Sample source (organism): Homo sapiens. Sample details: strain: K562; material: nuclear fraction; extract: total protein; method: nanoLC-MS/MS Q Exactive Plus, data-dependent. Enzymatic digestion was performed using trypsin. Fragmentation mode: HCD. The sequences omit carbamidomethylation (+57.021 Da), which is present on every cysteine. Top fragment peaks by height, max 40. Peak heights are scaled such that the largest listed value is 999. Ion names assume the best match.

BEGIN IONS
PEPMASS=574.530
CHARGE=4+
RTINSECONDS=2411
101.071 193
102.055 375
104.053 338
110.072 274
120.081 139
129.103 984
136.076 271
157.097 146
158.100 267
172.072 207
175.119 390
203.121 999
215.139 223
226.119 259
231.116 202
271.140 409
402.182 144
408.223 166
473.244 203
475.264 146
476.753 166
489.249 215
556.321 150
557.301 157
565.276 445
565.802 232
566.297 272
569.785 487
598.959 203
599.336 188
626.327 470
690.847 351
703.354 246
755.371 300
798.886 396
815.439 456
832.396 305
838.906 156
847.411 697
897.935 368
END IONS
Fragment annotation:
175.119  y1
475.264  y5
815.439  y8
408.223  y8^2
476.753  y9^2
569.785  y11^2
626.327  y12^2
690.847  y13^2
755.371  y14^2
798.886  y15^2
847.411  y16^2
565.276  y16^3
897.935  y17^2
598.959  y17^3
231.116  b2
402.182  b4
838.906  y16-NH3^2
203.121  a2
129.103  int GV-CO
157.097  int GV
172.072  int NG
271.140  int VNG
102.055  imm E
104.053  imm M
110.072  imm H
Rank 1: MVNGVTPSEELGEHPKDAASAR
Probability: 99%
Lower-ranked matches: -
Mods: none
Molecular formula: C95H155N29O35S
Matched intensity: 74%
Protein: Histone-lysine N-methyltransferase 2D (KMT2D, O14686)
Protein positions: 4638-4659
Neutral mass: 2294.091 Da
Order taken from the database: M1-V2, N3-G4, G12-E13, P15-D17, A18-A21